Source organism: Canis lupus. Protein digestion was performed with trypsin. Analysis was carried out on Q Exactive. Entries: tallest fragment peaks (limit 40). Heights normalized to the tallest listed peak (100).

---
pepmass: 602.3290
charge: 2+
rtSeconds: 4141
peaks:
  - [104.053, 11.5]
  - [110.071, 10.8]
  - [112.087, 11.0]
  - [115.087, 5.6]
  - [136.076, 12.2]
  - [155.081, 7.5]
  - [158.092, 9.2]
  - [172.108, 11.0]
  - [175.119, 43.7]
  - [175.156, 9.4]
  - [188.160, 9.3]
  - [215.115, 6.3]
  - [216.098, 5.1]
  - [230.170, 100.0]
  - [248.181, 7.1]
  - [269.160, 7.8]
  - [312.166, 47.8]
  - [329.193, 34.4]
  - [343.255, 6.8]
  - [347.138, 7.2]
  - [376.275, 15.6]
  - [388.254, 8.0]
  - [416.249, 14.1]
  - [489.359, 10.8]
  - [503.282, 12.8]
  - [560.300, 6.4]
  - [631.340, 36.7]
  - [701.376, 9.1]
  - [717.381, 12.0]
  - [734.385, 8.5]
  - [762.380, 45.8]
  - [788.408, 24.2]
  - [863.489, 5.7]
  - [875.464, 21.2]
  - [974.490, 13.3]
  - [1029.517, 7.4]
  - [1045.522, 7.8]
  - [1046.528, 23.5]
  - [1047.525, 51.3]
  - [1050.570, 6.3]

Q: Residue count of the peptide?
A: The peptide is 9 residues long.

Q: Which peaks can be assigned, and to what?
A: y_1 +R at 175.119 | y_3 +PG at 329.193 | y_7 at 701.376 | y_8 +S at 788.408 | b_1 +[+229.1629]-W at 416.249 | b_2 +S at 503.282 | b_3 +G at 560.300 | b_4 +A at 631.340 | b_5 +M at 762.380 | b_6 +I at 875.464 | y_1-NH3 at 158.092 | y_2-NH3 at 215.115 | y_3-NH3 at 312.166 | a_1 at 388.254 | a_5 at 734.385 | internal-PG at 155.081 | internal-SGA at 216.098 | internal-SGAM at 347.138 | imm(M) at 104.053 | imm(R-NH3) at 112.087 | whole tag at 230.170

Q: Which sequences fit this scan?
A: [+229.1629]-WSGAMIPGR
Conf.: firm

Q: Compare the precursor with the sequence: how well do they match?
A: Referenced to the computed m/z of 602.3289, the error is +0.1 ppm.

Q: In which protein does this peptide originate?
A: Alpha-1-B glycoprotein (A1BG, A0A8I3MIF9), residues 507 to 515.